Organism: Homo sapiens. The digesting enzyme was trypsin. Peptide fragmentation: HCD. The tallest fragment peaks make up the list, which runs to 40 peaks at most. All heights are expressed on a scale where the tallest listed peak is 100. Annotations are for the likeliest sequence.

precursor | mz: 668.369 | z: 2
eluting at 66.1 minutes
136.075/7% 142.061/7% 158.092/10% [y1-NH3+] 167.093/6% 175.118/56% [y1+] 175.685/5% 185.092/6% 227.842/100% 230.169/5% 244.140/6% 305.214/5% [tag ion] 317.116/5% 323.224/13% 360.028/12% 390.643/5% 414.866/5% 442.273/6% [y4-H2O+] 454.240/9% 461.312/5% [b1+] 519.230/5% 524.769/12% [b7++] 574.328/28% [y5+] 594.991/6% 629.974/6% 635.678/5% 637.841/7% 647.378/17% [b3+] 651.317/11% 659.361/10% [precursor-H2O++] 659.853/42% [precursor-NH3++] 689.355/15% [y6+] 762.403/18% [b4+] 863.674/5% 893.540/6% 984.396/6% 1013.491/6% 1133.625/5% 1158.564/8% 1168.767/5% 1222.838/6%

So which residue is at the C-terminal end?
The residue is arginine (R).

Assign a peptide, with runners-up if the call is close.
  (tmtpro)-RADDNATIR 95%

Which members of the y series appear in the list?
y1, y5 and y6.

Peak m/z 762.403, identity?
The signal at m/z 762.403 corresponds to b4+, namely the first 4 residues (RADD), charge 1+.

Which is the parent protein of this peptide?
Eukaryotic translation initiation factor 3 subunit G (EIF3G, O75821), residues 234 to 242.

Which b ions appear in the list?
b1, b3, b4 and b7.